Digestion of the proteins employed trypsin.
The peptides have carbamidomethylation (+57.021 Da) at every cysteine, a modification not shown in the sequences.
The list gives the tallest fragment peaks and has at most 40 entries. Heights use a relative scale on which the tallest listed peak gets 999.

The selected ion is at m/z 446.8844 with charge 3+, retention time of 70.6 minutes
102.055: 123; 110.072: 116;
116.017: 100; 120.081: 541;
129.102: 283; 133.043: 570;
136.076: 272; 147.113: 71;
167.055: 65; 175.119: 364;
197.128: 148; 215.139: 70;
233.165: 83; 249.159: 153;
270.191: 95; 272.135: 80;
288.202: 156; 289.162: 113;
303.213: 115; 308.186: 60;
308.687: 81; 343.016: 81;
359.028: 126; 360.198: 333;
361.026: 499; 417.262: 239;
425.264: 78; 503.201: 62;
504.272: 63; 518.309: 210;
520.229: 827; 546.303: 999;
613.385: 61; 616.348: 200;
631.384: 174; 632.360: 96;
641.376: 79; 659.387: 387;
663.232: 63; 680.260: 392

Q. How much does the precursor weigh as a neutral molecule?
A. Multiplying (m/z − 1.00728) by 3 gives a neutral mass of 1337.631 Da.

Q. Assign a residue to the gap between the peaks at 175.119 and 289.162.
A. Observed difference: 114.043. Matching residue: asparagine (N). Residue mass: 114.043.

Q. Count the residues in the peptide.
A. Residue count: 10.

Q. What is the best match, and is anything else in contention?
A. RLFELCCANR (0.99)

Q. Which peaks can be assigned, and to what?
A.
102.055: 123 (imm(E)); 110.072: 116 (?);
116.017: 100 (?); 120.081: 541 (imm(F));
129.102: 283 (?); 133.043: 570 (imm(C(cam)));
136.076: 272 (?); 147.113: 71 (?);
167.055: 65 (?); 175.119: 364 (y1);
197.128: 148 (?); 215.139: 70 (?);
233.165: 83 (?); 249.159: 153 (?);
270.191: 95 (b2); 272.135: 80 (y2-NH3);
288.202: 156 (?); 289.162: 113 (y2);
303.213: 115 (?); 308.186: 60 (?);
308.687: 81 (?); 343.016: 81 (?);
359.028: 126 (?); 360.198: 333 (y3);
361.026: 499 (?); 417.262: 239 (b3);
425.264: 78 (?); 503.201: 62 (y4-NH3);
504.272: 63 (?); 518.309: 210 (a4);
520.229: 827 (y4); 546.303: 999 (b4);
613.385: 61 (?); 616.348: 200 (?);
631.384: 174 (?); 632.360: 96 (?);
641.376: 79 (b5-H2O); 659.387: 387 (b5);
663.232: 63 (y5-NH3); 680.260: 392 (y5)

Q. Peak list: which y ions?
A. y1, y2, y3, y4 and y5.

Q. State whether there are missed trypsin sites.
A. Missed cleavages: 1; C-terminal to R1.